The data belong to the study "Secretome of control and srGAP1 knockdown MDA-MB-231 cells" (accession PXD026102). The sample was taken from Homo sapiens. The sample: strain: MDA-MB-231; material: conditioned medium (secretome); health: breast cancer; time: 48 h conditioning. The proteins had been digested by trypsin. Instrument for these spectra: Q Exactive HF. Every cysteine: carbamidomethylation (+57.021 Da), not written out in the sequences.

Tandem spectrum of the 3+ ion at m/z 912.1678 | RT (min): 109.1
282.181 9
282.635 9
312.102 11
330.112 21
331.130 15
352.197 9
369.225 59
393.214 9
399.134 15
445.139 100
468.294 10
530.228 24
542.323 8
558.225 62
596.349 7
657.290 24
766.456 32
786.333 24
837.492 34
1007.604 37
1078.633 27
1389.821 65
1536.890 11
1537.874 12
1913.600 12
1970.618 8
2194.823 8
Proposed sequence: [-17.0265]-QSMDLVELVSLFPTLAGLAGLQVPPR
Estimated confidence: confident
PTMs: cyclisation to pyroglutamate on the N-terminus | Calculated mass: 2733.4775 Da | Mass error: +1.5 ppm | Observed mass: 2733.482 Da | Order taken from the database: Q1-M3, L8-L11, P13-L15, G17-L18, G20-L21, P24-R26
Peak assignments: b3-H2O+ 312.102; b3+ 330.112; y3-NH3+ 352.197; y3+ 369.225; b4+ 445.139; y4+ 468.294; a5+ 530.228; b5+ 558.225; y5+ 596.349; b6+ 657.290; y7+ 766.456; b7+ 786.333; y8+ 837.492; y10+ 1007.604; y11+ 1078.633; y14+ 1389.821; y15+ 1536.890